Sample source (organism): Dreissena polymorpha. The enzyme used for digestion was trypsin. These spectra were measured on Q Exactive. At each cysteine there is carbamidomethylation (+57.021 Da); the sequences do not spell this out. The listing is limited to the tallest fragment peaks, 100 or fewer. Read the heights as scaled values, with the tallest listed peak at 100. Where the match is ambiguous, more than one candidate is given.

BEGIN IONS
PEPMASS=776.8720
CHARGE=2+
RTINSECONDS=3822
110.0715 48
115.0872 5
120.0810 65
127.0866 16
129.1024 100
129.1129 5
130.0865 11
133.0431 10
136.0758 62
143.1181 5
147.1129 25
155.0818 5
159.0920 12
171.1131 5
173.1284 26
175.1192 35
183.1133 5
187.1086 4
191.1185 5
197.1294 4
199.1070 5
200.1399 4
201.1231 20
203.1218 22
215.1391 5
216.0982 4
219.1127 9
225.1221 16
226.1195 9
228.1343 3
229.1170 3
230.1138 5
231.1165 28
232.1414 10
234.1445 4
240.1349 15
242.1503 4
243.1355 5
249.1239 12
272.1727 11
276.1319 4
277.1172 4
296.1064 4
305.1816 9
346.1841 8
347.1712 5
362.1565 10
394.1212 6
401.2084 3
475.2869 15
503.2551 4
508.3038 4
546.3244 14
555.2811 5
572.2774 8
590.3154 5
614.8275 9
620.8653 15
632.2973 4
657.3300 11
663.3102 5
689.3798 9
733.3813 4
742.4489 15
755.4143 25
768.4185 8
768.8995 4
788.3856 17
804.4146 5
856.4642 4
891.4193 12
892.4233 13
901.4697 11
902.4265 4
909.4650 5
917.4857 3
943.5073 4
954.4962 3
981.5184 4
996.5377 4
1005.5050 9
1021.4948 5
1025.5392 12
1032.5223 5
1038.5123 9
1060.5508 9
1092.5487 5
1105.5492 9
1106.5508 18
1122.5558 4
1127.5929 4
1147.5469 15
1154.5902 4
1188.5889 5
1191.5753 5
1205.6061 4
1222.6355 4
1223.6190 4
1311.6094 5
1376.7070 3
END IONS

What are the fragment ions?
y1 at 147.1129; y2 at 234.1445; y3 at 305.1816; y5 at 475.2869; y6 at 546.3244; y8 at 742.4489; y11 at 1060.5508; y12 at 1191.5753; b2 at 231.1165; b3 at 362.1565; y1-H2O at 129.1024; y1-NH3 at 130.0865; y12-CH4SO at 1127.5929; a2 at 203.1218

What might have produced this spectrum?
MVMMGM[+15.9949]NPVAGLASK [strong]

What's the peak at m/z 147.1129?
Assignment for m/z 147.1129: y1, i.e. the last residue (K), charge 1+.